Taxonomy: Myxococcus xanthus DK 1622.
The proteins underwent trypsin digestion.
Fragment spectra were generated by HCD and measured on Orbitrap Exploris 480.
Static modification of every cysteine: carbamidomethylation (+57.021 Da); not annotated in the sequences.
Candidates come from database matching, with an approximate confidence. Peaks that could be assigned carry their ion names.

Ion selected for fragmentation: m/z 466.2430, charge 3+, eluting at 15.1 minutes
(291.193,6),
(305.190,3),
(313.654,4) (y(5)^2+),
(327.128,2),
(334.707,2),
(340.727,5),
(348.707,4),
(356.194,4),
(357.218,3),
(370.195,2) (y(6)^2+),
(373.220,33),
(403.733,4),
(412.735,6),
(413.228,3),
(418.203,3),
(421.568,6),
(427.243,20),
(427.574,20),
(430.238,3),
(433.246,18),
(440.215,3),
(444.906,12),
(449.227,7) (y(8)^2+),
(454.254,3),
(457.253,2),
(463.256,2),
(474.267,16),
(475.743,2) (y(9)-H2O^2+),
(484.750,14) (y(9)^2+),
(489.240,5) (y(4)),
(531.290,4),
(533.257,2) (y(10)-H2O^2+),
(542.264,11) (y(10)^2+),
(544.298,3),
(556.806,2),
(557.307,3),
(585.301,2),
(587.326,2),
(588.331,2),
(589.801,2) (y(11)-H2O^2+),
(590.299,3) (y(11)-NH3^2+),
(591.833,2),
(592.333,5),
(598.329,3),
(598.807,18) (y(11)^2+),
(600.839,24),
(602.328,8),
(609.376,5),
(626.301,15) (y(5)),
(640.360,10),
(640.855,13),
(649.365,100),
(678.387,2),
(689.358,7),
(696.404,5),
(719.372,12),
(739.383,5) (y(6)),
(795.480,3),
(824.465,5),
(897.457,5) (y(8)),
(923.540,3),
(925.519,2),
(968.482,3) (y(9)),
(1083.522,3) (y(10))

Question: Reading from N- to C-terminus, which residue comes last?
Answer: R, arginine.

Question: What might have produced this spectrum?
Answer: TVLDAGTIHNEAR - high
Probable co-eluting peptide: VPLREISQTPTR/3 at m/z 466.27, with 373.220 = y(3); 474.267 = y(4); 602.328 = y(5); 689.358 = y(6)